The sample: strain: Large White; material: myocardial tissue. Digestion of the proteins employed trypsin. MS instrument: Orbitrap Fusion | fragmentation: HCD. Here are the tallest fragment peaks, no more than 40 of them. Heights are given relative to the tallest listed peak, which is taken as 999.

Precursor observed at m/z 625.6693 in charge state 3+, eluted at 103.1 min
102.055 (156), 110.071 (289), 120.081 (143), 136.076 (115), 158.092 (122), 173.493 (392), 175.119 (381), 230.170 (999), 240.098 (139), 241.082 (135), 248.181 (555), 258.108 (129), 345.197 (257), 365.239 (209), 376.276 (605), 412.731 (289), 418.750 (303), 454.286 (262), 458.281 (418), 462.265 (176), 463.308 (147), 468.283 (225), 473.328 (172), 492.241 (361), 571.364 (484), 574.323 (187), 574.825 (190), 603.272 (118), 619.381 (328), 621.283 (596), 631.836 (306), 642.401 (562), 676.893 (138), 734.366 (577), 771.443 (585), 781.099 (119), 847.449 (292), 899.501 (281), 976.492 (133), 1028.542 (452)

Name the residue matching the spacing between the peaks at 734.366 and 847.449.
Gap of 113.083 observed, consistent with residue mass 113.084 for leucine or isoleucine (L/I).

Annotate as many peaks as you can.
230.170: cleaved tag | 621.283: y5 | 771.443: b4 | 734.366: y6 | 642.401: b3 | 571.364: b2 | 1028.542: b6 | 458.281: b1 | 175.119: y1 | 492.241: y4 | 847.449: y7 | 899.501: b5 | 102.055: Imm-E | 240.098: EQ-H2O internal | 976.492: y8 | 258.108: EQ internal | 158.092: y1-NH3 | 603.272: y5-H2O

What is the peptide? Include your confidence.
(+229.16)-K(+100.02)LAEQELIETSER
Chance of being right: 90%

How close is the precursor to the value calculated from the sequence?
Error +1.3 ppm vs. calculated m/z 625.6685.

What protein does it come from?
Myosin-7 (MYH7, P79293), residues 1700 to 1712 (shared; other genes: 14).